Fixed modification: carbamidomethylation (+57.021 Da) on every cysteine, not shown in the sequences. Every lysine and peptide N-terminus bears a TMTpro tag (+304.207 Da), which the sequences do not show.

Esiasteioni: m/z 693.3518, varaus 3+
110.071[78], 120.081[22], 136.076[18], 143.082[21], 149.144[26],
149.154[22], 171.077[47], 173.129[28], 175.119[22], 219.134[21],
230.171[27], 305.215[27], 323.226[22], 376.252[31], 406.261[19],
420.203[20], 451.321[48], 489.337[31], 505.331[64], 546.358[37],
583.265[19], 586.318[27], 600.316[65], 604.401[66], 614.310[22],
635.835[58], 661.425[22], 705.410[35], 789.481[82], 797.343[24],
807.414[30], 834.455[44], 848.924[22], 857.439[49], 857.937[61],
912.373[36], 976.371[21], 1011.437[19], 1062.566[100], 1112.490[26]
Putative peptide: TVVGQITVDMM[Oxidation]YGGMR
Assignment confidence: tentative, 50%
Alternative assignments: TVVGQITVDM[Oxidation]MYGGMR (tentative, 45%)
The peaks do not settle the modification site.
Observed mass: 2077.034 Da
Assigned peaks (top candidate):
136.076  imm Y
175.119  y1+
305.215  whole tag
406.261  b1+
420.203  y4+
505.331  b2+
583.265  y5+
604.401  b3+
661.425  b4+
789.481  b5+
797.343  y7-CH4SO+
912.373  y8-CH4SO+
976.371  y8+
1011.437  y9-CH4SO+
1112.490  y10-CH4SO+

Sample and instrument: The biological source of the sample is Mus musculus. Experimental condition: material: heart. Protease used: trypsin. Acquired on Orbitrap Fusion Lumos with HCD.